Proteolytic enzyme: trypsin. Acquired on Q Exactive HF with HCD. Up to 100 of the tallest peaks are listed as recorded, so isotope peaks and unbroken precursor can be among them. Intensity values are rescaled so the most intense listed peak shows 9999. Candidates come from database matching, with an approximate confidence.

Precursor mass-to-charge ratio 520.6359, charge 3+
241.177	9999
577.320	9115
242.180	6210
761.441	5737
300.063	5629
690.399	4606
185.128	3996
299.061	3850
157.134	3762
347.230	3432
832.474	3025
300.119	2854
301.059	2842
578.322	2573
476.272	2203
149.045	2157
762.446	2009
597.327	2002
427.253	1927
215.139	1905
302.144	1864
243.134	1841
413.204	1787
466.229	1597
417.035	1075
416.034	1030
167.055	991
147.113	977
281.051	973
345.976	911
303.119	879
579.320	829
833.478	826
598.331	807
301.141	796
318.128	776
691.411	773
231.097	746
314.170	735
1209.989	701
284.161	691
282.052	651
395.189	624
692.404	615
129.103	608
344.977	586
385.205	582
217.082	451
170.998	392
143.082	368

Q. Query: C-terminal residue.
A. K = lysine.

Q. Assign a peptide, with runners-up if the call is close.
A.
1. LALESTLAAITESLK (prob. 99%)

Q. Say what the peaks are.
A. 577.320 = y5+; 761.441 = y7+; 690.399 = y6+; 185.128 = b2+; 157.134 = a2+; 347.230 = y3+; 832.474 = y8+; 300.119 = internal-EST-H2O; 578.322 = y5+ M+1; 476.272 = y4+; 762.446 = y7+ M+1; 597.327 = b6-H2O+; 427.253 = b4+; 215.139 = internal-TL; 243.134 = internal-LE; 147.113 = y1+; 579.320 = y5+ M+2; 833.478 = y8+ M+1; 598.331 = b6-H2O+ M+1; 318.128 = internal-EST; 231.097 = internal-TE; 314.170 = internal-ALE; 129.103 = y1-H2O+; 217.082 = internal-ES; 143.082 = internal-AA